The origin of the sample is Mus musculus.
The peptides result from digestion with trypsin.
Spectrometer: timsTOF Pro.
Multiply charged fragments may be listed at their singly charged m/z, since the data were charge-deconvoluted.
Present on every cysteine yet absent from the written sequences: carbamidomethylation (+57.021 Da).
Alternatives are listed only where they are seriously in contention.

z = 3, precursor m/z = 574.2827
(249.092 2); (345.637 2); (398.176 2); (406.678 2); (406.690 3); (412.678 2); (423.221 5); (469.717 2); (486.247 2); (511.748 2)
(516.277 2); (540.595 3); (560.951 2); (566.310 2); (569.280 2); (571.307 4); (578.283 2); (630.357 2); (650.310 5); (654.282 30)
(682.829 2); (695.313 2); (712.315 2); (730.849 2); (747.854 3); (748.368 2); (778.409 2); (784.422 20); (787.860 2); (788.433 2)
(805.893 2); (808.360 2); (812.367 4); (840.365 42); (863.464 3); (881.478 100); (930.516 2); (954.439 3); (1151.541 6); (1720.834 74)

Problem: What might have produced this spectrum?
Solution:
- NIHSSDWPK(hib)FFEK (0.90)

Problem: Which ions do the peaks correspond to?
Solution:
881.48  y6
1720.83  precursor
840.37  b7
654.28  b6
784.42  y5
1151.54  b9
423.22  y3
812.37  a7
863.46  y6-H2O
787.86  b12++

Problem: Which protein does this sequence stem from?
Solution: RNA transcription, translation and transport factor protein (RTRAF, Q9CQE8), residues 50 to 62.